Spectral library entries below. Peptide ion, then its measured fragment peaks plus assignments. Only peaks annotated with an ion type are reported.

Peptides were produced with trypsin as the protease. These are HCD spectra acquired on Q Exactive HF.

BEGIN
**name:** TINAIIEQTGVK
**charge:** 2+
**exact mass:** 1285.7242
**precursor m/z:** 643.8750
187.144|100.0 (a2); 101.072|45.0 (imm(Q)); 774.437|39.7 (y7); 215.139|32.2 (b2); 147.113|28.2 (y1); 129.103|27.4 (y1-18); 1072.601|26.8 (y10); 887.521|21.6 (y8); 329.182|16.7 (b3); 299.170|16.1 (int. INA)
661.354|15.7 (y6); 130.087|14.5 (y1-17); 400.219|13.3 (b4); 958.566|12.2 (y9); 269.125|11.6 (int. QTG-18); 311.172|11.6 (b3-18); 412.257|10.8 (int. INAI); 404.251|9.7 (y4); 940.546|8.8 (y9-18); 287.136|8.0 (int. QTG)
532.309|5.1 (y5)
END
Probability: 90%

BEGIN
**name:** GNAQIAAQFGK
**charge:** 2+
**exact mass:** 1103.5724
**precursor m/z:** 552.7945
172.072|100.0 (b2); 621.336|80.1 (y6); 734.421|57.8 (y7); 243.109|57.3 (b3); 351.203|51.3 (y3); 120.081|49.8 (imm(F)); 200.103|41.2 (int. AQ); 204.134|29.5 (y2); 129.102|27.4 (y1-18); 550.298|25.7 (y5)
147.113|24.1 (y1); 271.140|19.8 (int. AAQ); 354.141|19.8 (b4-17); 155.045|19.3 (b2-17); 101.071|17.9 (imm(Q)); 845.451|17.0 (y8-17); 226.082|13.0 (b3-17); 130.086|12.9 (y1-17); 384.223|12.7 (int. AQIA); 185.128|12.4 (int. IA)
371.168|10.4 (b4); 462.236|6.8 (y4-17); 862.479|6.8 (y8); 143.082|6.1 (int. AA); 467.227|6.0 (b5-17); 157.134|5.8 (int. IA-28)
END
Probability: 99%